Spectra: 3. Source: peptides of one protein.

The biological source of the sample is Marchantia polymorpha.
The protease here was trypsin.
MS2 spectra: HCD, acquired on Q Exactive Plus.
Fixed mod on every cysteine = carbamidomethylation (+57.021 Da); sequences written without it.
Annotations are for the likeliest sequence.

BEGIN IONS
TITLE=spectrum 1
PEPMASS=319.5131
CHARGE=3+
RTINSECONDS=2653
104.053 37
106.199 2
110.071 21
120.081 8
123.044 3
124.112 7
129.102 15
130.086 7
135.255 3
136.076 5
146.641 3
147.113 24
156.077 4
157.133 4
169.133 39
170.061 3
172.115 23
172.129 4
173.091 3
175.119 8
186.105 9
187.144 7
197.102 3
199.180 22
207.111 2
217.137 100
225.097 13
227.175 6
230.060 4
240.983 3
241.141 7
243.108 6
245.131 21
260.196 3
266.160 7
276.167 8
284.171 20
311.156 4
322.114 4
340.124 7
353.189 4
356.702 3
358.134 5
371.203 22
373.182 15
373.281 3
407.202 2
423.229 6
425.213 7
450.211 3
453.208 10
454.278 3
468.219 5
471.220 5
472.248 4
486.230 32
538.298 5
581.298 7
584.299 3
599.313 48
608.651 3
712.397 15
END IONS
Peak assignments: {"y1": 147.11, "y2": 284.17, "y3": 371.20, "y3^2": 186.11, "y4": 486.23, "y5": 599.31, "y6": 712.40, "y6^2": 356.70, "b2": 245.13, "y1-18": 129.10, "y1-17": 130.09, "y2-18": 266.16, "y3-18": 353.19, "y4-18": 468.22, "y5-18": 581.30, "a2": 217.14, "int. SH-28": 197.10, "int. LL-28": 199.18, "int. SH": 225.10, "int. LL": 227.18, "int. DSH-18": 322.11, "int. DSH": 340.12, "int. LDSH": 453.21, "imm M": 104.05, "imm H": 110.07}
Top candidate: IMLLDSHK
Conf.: firm

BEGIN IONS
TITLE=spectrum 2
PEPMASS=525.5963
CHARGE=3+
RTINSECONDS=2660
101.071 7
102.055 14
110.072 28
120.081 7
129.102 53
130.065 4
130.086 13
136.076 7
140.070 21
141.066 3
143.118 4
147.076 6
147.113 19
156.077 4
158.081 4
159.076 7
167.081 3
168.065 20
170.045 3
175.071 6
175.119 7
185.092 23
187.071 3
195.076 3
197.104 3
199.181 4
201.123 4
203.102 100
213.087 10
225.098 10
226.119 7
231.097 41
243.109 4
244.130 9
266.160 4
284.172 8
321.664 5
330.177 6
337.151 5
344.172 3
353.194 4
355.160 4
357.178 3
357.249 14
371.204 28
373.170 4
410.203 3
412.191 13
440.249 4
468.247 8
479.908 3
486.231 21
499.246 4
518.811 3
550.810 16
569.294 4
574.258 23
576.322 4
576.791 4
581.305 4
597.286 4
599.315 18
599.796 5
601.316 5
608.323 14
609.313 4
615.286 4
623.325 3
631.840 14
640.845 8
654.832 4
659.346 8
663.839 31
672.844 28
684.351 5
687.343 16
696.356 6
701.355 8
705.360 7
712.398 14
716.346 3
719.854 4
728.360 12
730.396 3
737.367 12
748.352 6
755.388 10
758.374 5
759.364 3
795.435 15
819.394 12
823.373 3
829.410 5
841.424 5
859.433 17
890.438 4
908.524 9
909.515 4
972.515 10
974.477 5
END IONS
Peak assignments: {"y1": 147.11, "y2": 284.17, "y3": 371.20, "y4": 486.23, "y5": 599.32, "y6": 712.40, "y7": 859.43, "y8": 972.52, "y9^2": 550.81, "y10^2": 608.32, "y11^2": 672.84, "y12^2": 737.37, "b2": 231.10, "b6": 716.35, "y1-18": 129.10, "y1-17": 130.09, "y2-18": 266.16, "y3-18": 353.19, "y5-18": 581.31, "y7-64": 795.44, "y7-18": 841.42, "y8-64": 908.52, "y9-64^2": 518.81, "y10-64^2": 576.32, "y11-64^2": 640.85, "y11-18^2": 663.84, "y12-18^2": 728.36, "b2-18": 213.09, "a2": 203.10, "int. SH-28": 197.10, "int. SH": 225.10, "int. DK": 244.13, "int. EDK-18": 355.16, "int. EDK": 373.17, "imm E": 102.06, "imm H": 110.07}
Top candidate: TEEDKIM[Oxidation]LLDSHK
Conf.: firm
Likely co-fragmented peptide: SRSENLAAM[Oxidation]EDPLK [z=3] - y3 357.25, b5 574.26, y5 601.32, b6 687.34, y6 748.35, b7 758.37, y7 819.39, b8 829.41

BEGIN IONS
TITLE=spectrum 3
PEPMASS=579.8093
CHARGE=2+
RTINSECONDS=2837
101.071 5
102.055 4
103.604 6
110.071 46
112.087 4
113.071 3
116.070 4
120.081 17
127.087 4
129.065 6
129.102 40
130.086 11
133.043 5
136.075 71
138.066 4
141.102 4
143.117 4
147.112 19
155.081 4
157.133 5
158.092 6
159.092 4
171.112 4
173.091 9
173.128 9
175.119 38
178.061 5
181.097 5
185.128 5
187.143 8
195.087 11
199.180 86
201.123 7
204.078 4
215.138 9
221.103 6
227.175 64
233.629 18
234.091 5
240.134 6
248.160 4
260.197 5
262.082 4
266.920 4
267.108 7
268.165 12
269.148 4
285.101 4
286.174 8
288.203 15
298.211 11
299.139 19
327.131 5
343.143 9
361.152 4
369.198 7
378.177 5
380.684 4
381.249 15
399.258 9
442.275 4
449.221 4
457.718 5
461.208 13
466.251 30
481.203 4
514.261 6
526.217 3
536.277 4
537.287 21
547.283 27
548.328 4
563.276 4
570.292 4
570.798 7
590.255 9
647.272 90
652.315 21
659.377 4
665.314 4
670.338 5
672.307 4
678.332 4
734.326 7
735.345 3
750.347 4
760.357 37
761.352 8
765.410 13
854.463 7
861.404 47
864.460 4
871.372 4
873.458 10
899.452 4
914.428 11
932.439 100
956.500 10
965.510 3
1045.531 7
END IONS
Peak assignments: {"y1": 175.12, "y4": 461.21, "y5": 590.26, "y6": 647.27, "y7": 760.36, "y7^2": 380.68, "y8": 861.40, "y9": 932.44, "y10": 1045.53, "b2": 227.18, "b3": 298.21, "b4": 399.26, "y1-17": 158.09, "y9-18": 914.43, "y9-18^2": 457.72, "y10-18^2": 514.26, "b4-18": 381.25, "a2": 199.18, "prec-18^2": 570.80, "int. IG-28": 143.12, "int. AT-18": 155.08, "int. LA-28": 157.13, "int. IG": 171.11, "int. AT": 173.09, "int. LA": 185.13, "int. TI-28": 187.14, "int. TI": 215.14, "int. LAT-18": 268.17, "int. LAT": 286.17, "imm E": 102.06, "imm R-17": 112.09}
Top candidate: LLATIGENGDR
Conf.: firm

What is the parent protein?
Proteasome subunit beta (AXG93_402s1200, A0A176WC47).

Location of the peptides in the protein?
TEEDKIMLLDSHK (30-42), IMLLDSHK (35-42), LLATIGENGDR (43-53).

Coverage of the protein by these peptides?
Residue count: 24 covered of 219 total (11%).